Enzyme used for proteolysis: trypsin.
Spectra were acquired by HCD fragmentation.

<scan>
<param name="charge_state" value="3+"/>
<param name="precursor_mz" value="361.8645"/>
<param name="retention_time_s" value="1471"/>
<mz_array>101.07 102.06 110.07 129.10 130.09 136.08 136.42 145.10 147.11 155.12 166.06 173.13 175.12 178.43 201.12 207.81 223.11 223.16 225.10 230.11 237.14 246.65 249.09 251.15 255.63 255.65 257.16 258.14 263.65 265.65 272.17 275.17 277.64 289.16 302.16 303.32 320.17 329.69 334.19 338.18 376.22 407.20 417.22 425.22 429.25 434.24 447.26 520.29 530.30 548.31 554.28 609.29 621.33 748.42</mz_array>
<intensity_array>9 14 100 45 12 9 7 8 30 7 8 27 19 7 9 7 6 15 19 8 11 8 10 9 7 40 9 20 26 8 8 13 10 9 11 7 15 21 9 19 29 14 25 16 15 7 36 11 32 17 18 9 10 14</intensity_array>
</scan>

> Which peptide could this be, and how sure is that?
RYPHLQNR
How sure: 0.99

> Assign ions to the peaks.
  101.07 Q immonium
  110.07 H immonium
  136.08 Y immonium
  175.12 y1
  265.65 y4^2
  277.64 b4^2
  289.16 y2
  302.16 b2-18
  320.17 b2
  334.19 b5^2
  417.22 b3
  530.30 y4
  554.28 b4